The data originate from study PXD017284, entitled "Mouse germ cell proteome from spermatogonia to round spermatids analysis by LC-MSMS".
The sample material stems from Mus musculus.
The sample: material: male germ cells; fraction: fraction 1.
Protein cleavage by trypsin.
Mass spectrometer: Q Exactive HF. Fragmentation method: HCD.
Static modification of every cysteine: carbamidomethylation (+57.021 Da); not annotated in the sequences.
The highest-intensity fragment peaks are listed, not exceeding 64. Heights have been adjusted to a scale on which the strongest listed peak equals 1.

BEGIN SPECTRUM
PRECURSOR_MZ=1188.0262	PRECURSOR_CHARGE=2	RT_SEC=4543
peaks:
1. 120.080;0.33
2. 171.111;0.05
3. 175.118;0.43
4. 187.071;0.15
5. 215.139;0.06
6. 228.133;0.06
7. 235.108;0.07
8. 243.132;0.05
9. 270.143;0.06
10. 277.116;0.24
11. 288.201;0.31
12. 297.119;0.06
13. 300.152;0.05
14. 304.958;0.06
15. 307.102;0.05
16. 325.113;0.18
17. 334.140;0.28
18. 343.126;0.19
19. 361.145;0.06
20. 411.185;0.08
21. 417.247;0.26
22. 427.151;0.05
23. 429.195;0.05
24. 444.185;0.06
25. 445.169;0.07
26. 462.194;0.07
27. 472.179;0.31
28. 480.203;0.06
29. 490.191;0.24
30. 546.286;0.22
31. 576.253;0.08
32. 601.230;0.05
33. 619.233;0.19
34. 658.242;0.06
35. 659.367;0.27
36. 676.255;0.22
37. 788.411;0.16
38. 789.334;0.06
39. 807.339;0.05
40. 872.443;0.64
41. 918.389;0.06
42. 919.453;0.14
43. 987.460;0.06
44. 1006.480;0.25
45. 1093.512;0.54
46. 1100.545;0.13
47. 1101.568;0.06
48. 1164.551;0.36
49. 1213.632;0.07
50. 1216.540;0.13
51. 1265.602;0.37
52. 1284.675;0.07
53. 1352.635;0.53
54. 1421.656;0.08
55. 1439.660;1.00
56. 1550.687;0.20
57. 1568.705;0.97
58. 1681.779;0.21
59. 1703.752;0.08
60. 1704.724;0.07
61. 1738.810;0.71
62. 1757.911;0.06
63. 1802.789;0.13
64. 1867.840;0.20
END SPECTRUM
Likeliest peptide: EGSSFEGLESSTASSMELEELR 99%
Modified residues: none
Chemical formula: C97H155N25O42S
Theoretical neutral mass: 2374.0482 Da
Share of listed intensity explained: 76%
Bonds covered: 18 of 21
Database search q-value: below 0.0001
Protein: Golgin subfamily A member 5 (Golga5, Q9QYE6)
Precursor neutral mass: 2374.038 Da
Peaks accounted for:
120.080 imm(F)
171.111 GL internal
175.118 y1
187.071 b2
215.139 LE-CO internal
235.108 SF internal
243.132 LE internal
277.116 FE internal
288.201 y2
300.152 EGL internal
334.140 FEG internal
343.126 b4-H2O
417.247 y3
429.195 EGLE internal
490.191 b5-H2O
546.286 y4
619.233 b6-H2O
659.367 y5
676.255 b7-H2O
788.411 y6
789.334 b8-H2O
807.339 b8
918.389 b9-H2O
919.453 y7
1006.480 y8
1093.512 y9
1164.551 y10
1265.602 y11
1352.635 y12
1421.656 y13-H2O
1439.660 y13
1550.687 y14-H2O
1568.705 y14
1681.779 y15
1738.810 y16
1867.840 y17